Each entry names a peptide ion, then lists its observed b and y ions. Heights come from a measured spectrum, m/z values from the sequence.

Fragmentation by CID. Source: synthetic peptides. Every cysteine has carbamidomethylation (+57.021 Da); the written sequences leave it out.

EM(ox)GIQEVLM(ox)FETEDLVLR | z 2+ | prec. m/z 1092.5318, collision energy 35
[
[334.107,4] <b3>;
[387.271,72] <y3>;
[447.191,26] <b4>;
[500.355,93] <y4>;
[561.295,4] <y9²⁺>;
[575.249,21] <b5>;
[615.382,158] <y5>;
[691.355,10] <y11²⁺>;
[704.292,32] <b6>;
[744.425,128] <y6>;
[803.360,115] <b7>;
[805.411,12] <y13²⁺>;
[845.473,345] <y7>;
[869.440,83] <y14²⁺>;
[916.444,110] <b8>;
[925.982,38] <y15²⁺>;
[954.493,20] <y16²⁺>;
[974.515,370] <y8>;
[1063.480,190] <b9>;
[1121.584,632] <y9>;
[1210.548,116] <b10>;
[1268.619,651] <y10>;
[1339.591,104] <b11>;
[1381.703,999] <y11>;
[1440.639,31] <b12>;
[1480.772,296] <y12>;
[1569.681,42] <b13>;
[1609.814,287] <y13>;
[1684.708,43] <b14>;
[1737.873,150] <y14>;
[1797.792,45] <b15>;
[1850.957,6] <y15>;
[1896.861,91] <b16>;
[1907.978,31] <y16>
]

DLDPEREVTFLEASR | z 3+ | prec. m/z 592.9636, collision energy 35
[
[167.098,1] <y3²⁺>;
[175.119,22] <y1>;
[229.118,123] <b2>;
[231.619,6] <y4²⁺>;
[262.151,114] <y2>;
[288.161,42] <y5²⁺>;
[333.188,271] <y3>;
[344.145,170] <b3>;
[361.695,151] <y6²⁺>;
[412.219,154] <y7²⁺>;
[428.196,35] <b7²⁺>;
[441.198,18] <b4>;
[462.231,858] <y4>;
[477.730,479] <b8²⁺>;
[526.275,20] <y9²⁺>;
[528.254,548] <b9²⁺>;
[570.241,49] <b5>;
[575.315,641] <y5>;
[601.788,263] <b10²⁺>;
[604.325,11] <y10²⁺>;
[658.330,941] <b11²⁺>;
[668.846,13] <y11²⁺>;
[717.373,968] <y12²⁺>;
[722.383,520] <y6>;
[722.851,520] <b12²⁺>;
[726.342,39] <b6>;
[774.886,999] <y13²⁺>;
[823.431,360] <y7>;
[831.428,12] <y14²⁺>;
[855.384,70] <b7>;
[922.499,10] <y8>;
[954.453,113] <b8>;
[1051.542,2] <y9>;
[1055.500,91] <b9>;
[1202.569,68] <b10>;
[1315.653,3] <b11>
]

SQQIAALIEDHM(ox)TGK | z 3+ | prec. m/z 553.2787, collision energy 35
[
[204.134,1] <y2>;
[216.098,87] <b2>;
[295.142,12] <y5²⁺>;
[305.182,2] <y3>;
[344.156,28] <b3>;
[352.655,7] <y6²⁺>;
[417.177,4] <y7²⁺>;
[452.217,6] <y4>;
[457.241,23] <b4>;
[473.719,11] <y8²⁺>;
[528.278,6] <b5>;
[530.261,22] <y9²⁺>;
[565.779,30] <y10²⁺>;
[589.276,4] <y5>;
[599.315,4] <b6>;
[601.298,137] <y11²⁺>;
[603.809,1] <b11²⁺>;
[657.840,246] <y12²⁺>;
[677.327,4] <b12²⁺>;
[704.303,12] <y6>;
[721.869,999] <y13²⁺>;
[727.851,3] <b13²⁺>;
[756.362,3] <b14²⁺>;
[785.898,4] <y14²⁺>;
[825.483,2] <b8>;
[833.346,9] <y7>;
[946.430,7] <y8>;
[954.525,1] <b9>;
[1059.514,2] <y9>;
[1069.552,1] <b10>;
[1130.551,1] <y10>;
[1201.588,2] <y11>;
[1314.672,1] <y12>
]

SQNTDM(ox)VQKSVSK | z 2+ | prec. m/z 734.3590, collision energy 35
[
[216.098,158] <b2>;
[234.145,297] <y2>;
[330.141,45] <b3>;
[333.213,76] <y3>;
[338.703,4] <y6²⁺>;
[388.237,13] <y7²⁺>;
[420.245,466] <y4>;
[431.188,82] <b4>;
[461.755,83] <y8²⁺>;
[519.268,22] <y9²⁺>;
[524.740,29] <b9²⁺>;
[546.215,322] <b5>;
[548.340,316] <y5>;
[568.256,45] <b10²⁺>;
[569.792,63] <y10²⁺>;
[617.790,120] <b11²⁺>;
[626.814,999] <y11²⁺>;
[661.306,101] <b12²⁺>;
[676.399,473] <y6>;
[693.251,935] <b6>;
[775.467,257] <y7>;
[792.319,109] <b7>;
[920.378,233] <b8>;
[922.503,605] <y8>;
[1037.530,265] <y9>;
[1048.473,110] <b9>;
[1135.505,112] <b10>;
[1138.577,217] <y10>;
[1234.573,596] <b11>;
[1252.620,246] <y11>;
[1321.605,161] <b12>
]

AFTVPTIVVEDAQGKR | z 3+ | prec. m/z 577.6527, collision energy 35
[
[175.119,2] <y1>;
[219.113,48] <b2>;
[280.169,7] <y5²⁺>;
[303.214,3] <y2>;
[320.160,21] <b3>;
[337.683,2] <y6²⁺>;
[360.235,4] <y3>;
[402.204,31] <y7²⁺>;
[419.229,16] <b4>;
[451.738,11] <y8²⁺>;
[488.294,1] <y4>;
[501.272,19] <y9²⁺>;
[516.282,6] <b5>;
[557.814,15] <y10²⁺>;
[559.331,55] <y5>;
[608.338,11] <y11²⁺>;
[617.329,2] <b6>;
[656.865,999] <y12²⁺>;
[674.358,5] <y6>;
[706.399,120] <y13²⁺>;
[730.413,25] <b7>;
[756.923,808] <y14²⁺>;
[803.401,5] <y7>;
[829.482,2] <b8>;
[830.457,4] <y15²⁺>;
[902.469,6] <y8>;
[928.550,1] <b9>;
[1057.593,1] <b10>;
[1114.621,1] <y10>;
[1243.657,1] <b12>;
[1312.722,1] <y12>
]

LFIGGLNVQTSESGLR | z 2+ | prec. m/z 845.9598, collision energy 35
[
[261.160,79] <b2>;
[288.203,11] <y2>;
[345.224,70] <y3>;
[374.244,42] <b3>;
[431.265,31] <b4>;
[432.257,200] <y4>;
[439.222,6] <y8²⁺>;
[488.287,152] <b5>;
[545.778,6] <y10²⁺>;
[561.299,134] <y5>;
[601.371,161] <b6>;
[602.320,50] <y11²⁺>;
[630.831,12] <y12²⁺>;
[648.331,322] <y6>;
[659.341,107] <y13²⁺>;
[715.884,859] <y14²⁺>;
[749.379,548] <y7>;
[789.418,100] <y15²⁺>;
[814.482,367] <b8>;
[877.437,999] <y8>;
[942.541,142] <b9>;
[976.506,465] <y9>;
[1043.588,89] <b10>;
[1090.549,805] <y10>;
[1130.620,38] <b11>;
[1203.633,145] <y11>;
[1259.663,68] <b12>;
[1260.654,300] <y12>;
[1317.676,582] <y13>;
[1346.695,40] <b13>;
[1403.717,11] <b14>;
[1430.760,82] <y14>;
[1516.801,61] <b15>;
[1577.828,1] <y15>
]

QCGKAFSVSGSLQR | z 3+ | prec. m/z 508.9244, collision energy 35
[
[175.119,16] <y1>;
[252.150,5] <y4²⁺>;
[273.129,4] <b5²⁺>;
[280.661,10] <y5²⁺>;
[289.096,9] <b2>;
[303.178,39] <y2>;
[324.177,81] <y6²⁺>;
[346.118,11] <b3>;
[373.711,26] <y7²⁺>;
[390.179,11] <b7²⁺>;
[416.262,69] <y3>;
[417.227,36] <y8²⁺>;
[439.713,27] <b8²⁺>;
[483.229,32] <b9²⁺>;
[490.762,58] <y9²⁺>;
[503.294,999] <y4>;
[526.280,10] <y10²⁺>;
[545.250,7] <b5>;
[555.256,13] <b11²⁺>;
[560.315,191] <y5>;
[590.328,11] <y11²⁺>;
[611.798,14] <b12²⁺>;
[618.838,67] <y12²⁺>;
[647.347,277] <y6>;
[692.318,9] <b6>;
[698.854,18] <y13²⁺>;
[746.416,25] <y7>;
[779.350,8] <b7>;
[833.448,13] <y8>;
[878.419,8] <b8>;
[965.451,1] <b9>;
[980.516,1] <y9>;
[1051.553,1] <y10>;
[1109.504,1] <b11>
]

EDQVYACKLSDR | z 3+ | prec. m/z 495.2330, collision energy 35
[
[175.119,17] <y1>;
[189.093,1] <y3²⁺>;
[245.077,6] <b2>;
[245.635,3] <y4²⁺>;
[290.146,8] <y2>;
[309.682,31] <y5²⁺>;
[373.135,8] <b3>;
[377.178,69] <y3>;
[389.697,95] <y6²⁺>;
[425.216,542] <y7²⁺>;
[472.204,13] <b4>;
[490.262,32] <y4>;
[497.719,1] <b8²⁺>;
[506.748,999] <y8²⁺>;
[554.261,2] <b9²⁺>;
[556.282,166] <y9²⁺>;
[597.777,3] <b10²⁺>;
[618.357,32] <y5>;
[620.311,63] <y10²⁺>;
[635.267,5] <b5>;
[655.290,9] <b11²⁺>;
[677.825,8] <y11²⁺>;
[706.304,3] <b6>;
[778.388,3] <y6>;
[849.425,7] <y7>;
[866.335,1] <b7>
]

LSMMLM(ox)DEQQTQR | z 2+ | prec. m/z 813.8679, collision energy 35
[
[303.178,115] <y2>;
[332.164,104] <b3>;
[395.196,2] <y6²⁺>;
[404.225,437] <y3>;
[463.204,116] <b4>;
[526.227,35] <y8²⁺>;
[532.284,526] <y4>;
[576.288,127] <b5>;
[582.769,156] <y9²⁺>;
[648.290,271] <y10²⁺>;
[660.342,484] <y5>;
[713.810,651] <y11²⁺>;
[723.324,164] <b6>;
[757.326,110] <y12²⁺>;
[789.385,306] <y6>;
[838.351,148] <b7>;
[904.412,895] <y7>;
[967.393,124] <b8>;
[1051.447,999] <y8>;
[1095.452,203] <b9>;
[1164.531,633] <y9>;
[1223.510,276] <b10>;
[1295.572,175] <y10>;
[1324.558,95] <b11>;
[1426.612,19] <y11>;
[1452.617,141] <b12>;
[1513.644,3] <y12>
]

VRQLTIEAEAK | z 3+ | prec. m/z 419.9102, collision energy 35
[
[128.592,2] <b2²⁺>;
[147.113,116] <y1>;
[174.100,5] <y3²⁺>;
[192.621,9] <b3²⁺>;
[218.150,326] <y2>;
[249.163,65] <b4²⁺>;
[256.177,41] <b2>;
[274.140,514] <y5²⁺>;
[299.687,859] <b5²⁺>;
[330.682,625] <y6²⁺>;
[347.193,858] <y3>;
[356.229,272] <b6²⁺>;
[381.206,117] <y7²⁺>;
[384.235,160] <b3>;
[418.230,5] <y4>;
[420.751,2] <b7²⁺>;
[437.748,26] <y8²⁺>;
[456.269,81] <b8²⁺>;
[497.319,180] <b4>;
[501.777,32] <y9²⁺>;
[520.790,121] <b9²⁺>;
[547.272,999] <y5>;
[556.309,73] <b10²⁺>;
[579.828,7] <y10²⁺>;
[598.367,424] <b5>;
[660.356,574] <y6>;
[711.451,137] <b6>;
[761.404,94] <y7>;
[840.494,6] <b7>;
[874.488,1] <y8>;
[911.531,4] <b8>
]

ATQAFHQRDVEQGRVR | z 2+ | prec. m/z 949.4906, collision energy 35
[
[274.187,7] <y2>;
[301.151,5] <b3>;
[372.188,9] <b4>;
[430.288,7] <y3>;
[479.757,1] <y8²⁺>;
[487.310,15] <y4>;
[519.256,6] <b5>;
[528.255,4] <b9²⁺>;
[557.807,1] <y9²⁺>;
[577.789,4] <b10²⁺>;
[615.369,139] <y5>;
[621.837,5] <y10²⁺>;
[642.310,8] <b11²⁺>;
[656.315,40] <b6>;
[690.366,20] <y11²⁺>;
[706.339,10] <b12²⁺>;
[734.850,11] <b13²⁺>;
[744.411,17] <y6>;
[763.900,15] <y12²⁺>;
[784.374,92] <b7>;
[799.419,28] <y13²⁺>;
[812.901,140] <b14²⁺>;
[843.480,367] <y7>;
[862.435,353] <b15²⁺>;
[863.448,337] <y14²⁺>;
[913.972,8] <y15²⁺>;
[940.475,999] <b8>;
[958.506,142] <y8>;
[1055.502,601] <b9>;
[1114.608,13] <y9>;
[1154.570,42] <b10>;
[1242.666,8] <y10>;
[1283.613,320] <b11>;
[1379.725,1] <y11>;
[1411.671,38] <b12>;
[1468.693,22] <b13>;
[1624.794,15] <b14>;
[1723.862,14] <b15>;
[1725.889,5] <y14>
]

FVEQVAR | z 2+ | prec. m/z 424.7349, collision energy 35
[
[175.119,42] <y1>;
[237.145,1] <y4²⁺>;
[246.156,99] <y2>;
[247.144,387] <b2>;
[301.666,30] <y5²⁺>;
[345.224,73] <y3>;
[351.201,15] <y6²⁺>;
[376.187,61] <b3>;
[473.283,164] <y4>;
[504.245,27] <b4>;
[602.326,999] <y5>;
[603.314,365] <b5>;
[674.351,28] <b6>;
[701.394,41] <y6>
]

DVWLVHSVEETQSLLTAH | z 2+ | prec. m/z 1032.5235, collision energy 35
[
[328.162,89] <y3>;
[401.182,226] <b3>;
[441.246,130] <y4>;
[500.259,18] <y9²⁺>;
[514.266,315] <b4>;
[533.272,8] <b9²⁺>;
[554.330,58] <y5>;
[613.334,201] <b5>;
[614.314,43] <y11²⁺>;
[641.362,120] <y6>;
[648.317,25] <b11²⁺>;
[712.346,13] <b12²⁺>;
[726.360,226] <y13²⁺>;
[750.393,383] <b6>;
[769.420,58] <y7>;
[775.894,87] <y14²⁺>;
[812.404,40] <b14²⁺>;
[832.436,137] <y15²⁺>;
[837.425,230] <b7>;
[868.946,52] <b15²⁺>;
[870.468,207] <y8>;
[919.470,134] <b16²⁺>;
[925.476,348] <y16²⁺>;
[936.494,162] <b8>;
[975.010,338] <y17²⁺>;
[999.511,253] <y9>;
[1065.536,213] <b9>;
[1128.553,409] <y10>;
[1194.579,272] <b10>;
[1227.622,289] <y11>;
[1295.627,70] <b11>;
[1314.654,703] <y12>;
[1423.685,117] <b12>;
[1451.713,999] <y13>;
[1510.717,56] <b13>;
[1550.781,183] <y14>;
[1623.801,114] <b14>;
[1663.865,44] <y15>;
[1736.885,266] <b15>;
[1837.933,50] <b16>;
[1849.944,3] <y16>;
[1908.970,102] <b17>
]

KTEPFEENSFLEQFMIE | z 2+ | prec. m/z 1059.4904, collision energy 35
[
[359.193,44] <b3>;
[392.185,51] <y3>;
[456.245,6] <b4>;
[488.225,4] <b8²⁺>;
[539.253,48] <y4>;
[603.314,42] <b5>;
[605.275,12] <b10²⁺>;
[661.817,4] <b11²⁺>;
[667.312,59] <y5>;
[726.338,15] <b12²⁺>;
[732.356,88] <b6>;
[790.367,67] <b13²⁺>;
[796.355,67] <y6>;
[861.399,97] <b7>;
[863.902,378] <b14²⁺>;
[909.439,89] <y7>;
[929.422,675] <b15²⁺>;
[975.442,88] <b8>;
[985.964,999] <b16²⁺>;
[1062.474,5] <b9>;
[1143.539,21] <y9>;
[1209.542,157] <b10>;
[1257.582,29] <y10>;
[1322.626,198] <b11>;
[1386.625,28] <y11>;
[1451.669,176] <b12>;
[1515.667,14] <y12>;
[1579.728,123] <b13>;
[1662.736,2] <y13>;
[1726.796,115] <b14>;
[1759.788,57] <y14>;
[1857.836,47] <b15>;
[1888.831,7] <y15>;
[1970.920,1] <b16>
]